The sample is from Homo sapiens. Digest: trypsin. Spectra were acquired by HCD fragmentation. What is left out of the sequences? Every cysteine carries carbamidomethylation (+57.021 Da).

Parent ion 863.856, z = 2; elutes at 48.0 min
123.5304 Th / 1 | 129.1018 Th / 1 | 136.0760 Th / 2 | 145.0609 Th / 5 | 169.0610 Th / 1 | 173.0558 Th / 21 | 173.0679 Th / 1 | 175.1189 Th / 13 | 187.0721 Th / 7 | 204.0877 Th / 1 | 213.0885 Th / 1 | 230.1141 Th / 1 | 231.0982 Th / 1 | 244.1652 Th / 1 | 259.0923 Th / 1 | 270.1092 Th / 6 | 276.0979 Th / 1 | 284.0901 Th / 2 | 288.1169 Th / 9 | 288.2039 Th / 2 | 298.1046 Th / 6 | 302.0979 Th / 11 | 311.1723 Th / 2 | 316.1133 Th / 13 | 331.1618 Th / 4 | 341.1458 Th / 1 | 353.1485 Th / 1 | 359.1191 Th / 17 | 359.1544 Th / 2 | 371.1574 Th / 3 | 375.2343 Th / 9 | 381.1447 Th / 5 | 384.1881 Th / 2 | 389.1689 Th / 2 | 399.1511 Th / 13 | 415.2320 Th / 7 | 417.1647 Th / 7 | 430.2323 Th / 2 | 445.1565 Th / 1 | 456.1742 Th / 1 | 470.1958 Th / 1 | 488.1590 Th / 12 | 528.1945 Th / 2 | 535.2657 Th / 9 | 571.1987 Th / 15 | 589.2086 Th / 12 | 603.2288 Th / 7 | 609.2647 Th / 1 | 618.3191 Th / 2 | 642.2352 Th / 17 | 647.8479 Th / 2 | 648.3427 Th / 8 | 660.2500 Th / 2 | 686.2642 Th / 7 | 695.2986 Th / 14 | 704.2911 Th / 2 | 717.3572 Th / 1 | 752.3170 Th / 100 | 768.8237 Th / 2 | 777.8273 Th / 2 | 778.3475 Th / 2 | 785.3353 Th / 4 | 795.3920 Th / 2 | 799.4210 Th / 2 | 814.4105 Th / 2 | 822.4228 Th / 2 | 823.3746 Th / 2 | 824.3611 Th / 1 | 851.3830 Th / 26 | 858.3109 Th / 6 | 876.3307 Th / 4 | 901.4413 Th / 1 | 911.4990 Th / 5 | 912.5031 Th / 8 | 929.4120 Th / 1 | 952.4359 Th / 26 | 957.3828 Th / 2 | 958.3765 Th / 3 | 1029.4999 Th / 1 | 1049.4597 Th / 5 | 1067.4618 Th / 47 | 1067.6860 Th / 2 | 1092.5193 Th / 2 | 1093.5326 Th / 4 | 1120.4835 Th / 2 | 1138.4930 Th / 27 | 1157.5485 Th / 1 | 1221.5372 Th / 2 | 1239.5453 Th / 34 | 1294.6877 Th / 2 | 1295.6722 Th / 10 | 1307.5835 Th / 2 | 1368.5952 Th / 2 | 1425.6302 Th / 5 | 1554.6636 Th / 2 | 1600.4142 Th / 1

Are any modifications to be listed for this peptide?
Yes, report carbamylation on the N-terminus.

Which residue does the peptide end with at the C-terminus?
R (arginine).

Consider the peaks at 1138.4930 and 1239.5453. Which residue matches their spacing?
The residue mass of threonine (T) is 101.0477, which matches the gap of 101.0523.

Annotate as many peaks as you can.
m/z 175.12: y1 +R
m/z 288.20: y2 +L
m/z 375.23: y3 +S
m/z 535.27: y4 +C
m/z 695.30: y5 +C
m/z 752.32: y6 +G
m/z 851.38: y7 +V
m/z 952.44: y8 +T
m/z 1067.46: y9 +D
m/z 1138.49: y10 +A
m/z 1239.55: y11 +T
m/z 1368.60: y12 +E
m/z 1425.63: y13 +G
m/z 1554.66: y14 +E
m/z 777.83: y14^2
m/z 173.06: b1 +[+43.0058]-E
m/z 302.10: b2 +E
m/z 359.12: b3 +G
m/z 488.16: b4 +E
m/z 589.21: b5 +T
m/z 660.25: b6 +A
m/z 876.33: b8 +DT
m/z 1049.46: y9-H2O
m/z 1120.48: y10-H2O
m/z 1221.54: y11-H2O
m/z 704.29: y13-H2O^2
m/z 768.82: y14-H2O^2
m/z 284.09: b2-H2O
m/z 571.20: b5-H2O
m/z 642.24: b6-H2O
m/z 858.31: b8-H2O
m/z 957.38: b9-H2O
m/z 145.06: a1
m/z 169.06: EG-H2O internal
m/z 187.07: EG internal
m/z 213.09: ET-H2O internal
m/z 231.10: ET internal
m/z 270.11: GET-H2O internal
m/z 288.12: GET internal
m/z 298.10: EGE-H2O internal
m/z 316.11: EGE internal
m/z 359.15: GETA internal
m/z 389.17: TADT internal
m/z 417.16: EGET internal

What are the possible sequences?
[+43.0058]-EEGETADTVGCCSLR (near certain)

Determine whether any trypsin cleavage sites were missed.
Count: 0.